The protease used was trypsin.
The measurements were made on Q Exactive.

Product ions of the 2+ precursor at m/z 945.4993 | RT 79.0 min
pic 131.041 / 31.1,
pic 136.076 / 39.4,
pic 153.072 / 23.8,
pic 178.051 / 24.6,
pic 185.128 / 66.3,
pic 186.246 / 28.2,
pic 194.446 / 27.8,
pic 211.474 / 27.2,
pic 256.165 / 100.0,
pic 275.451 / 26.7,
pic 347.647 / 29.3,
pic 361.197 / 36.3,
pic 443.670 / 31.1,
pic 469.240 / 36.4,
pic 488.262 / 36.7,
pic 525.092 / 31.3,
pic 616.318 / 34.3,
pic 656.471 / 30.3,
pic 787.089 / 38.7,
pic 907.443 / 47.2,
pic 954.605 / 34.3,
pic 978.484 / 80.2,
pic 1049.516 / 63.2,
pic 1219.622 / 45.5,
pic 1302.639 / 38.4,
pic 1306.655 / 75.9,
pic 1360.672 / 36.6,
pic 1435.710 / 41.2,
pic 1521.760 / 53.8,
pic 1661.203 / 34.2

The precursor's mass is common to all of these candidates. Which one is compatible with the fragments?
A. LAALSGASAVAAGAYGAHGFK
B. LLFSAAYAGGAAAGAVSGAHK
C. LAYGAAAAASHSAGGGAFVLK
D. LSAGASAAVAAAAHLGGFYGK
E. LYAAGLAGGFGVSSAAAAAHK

A; LAALSGASAVAAGAYGAHGFK. Matched b and y ions: 10 for A, 0 for B, 1 for C, 0 for D and 0 for E.

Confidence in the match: 0.99
Explained peaks:
ion	m/z
y4	488.262
y6	616.318
y9	907.443
y10	978.484
y11	1049.516
y13	1219.622
y14	1306.655
y17	1521.760
b2	185.128
b3	256.165
y15-NH3	1360.672
Y immonium	136.076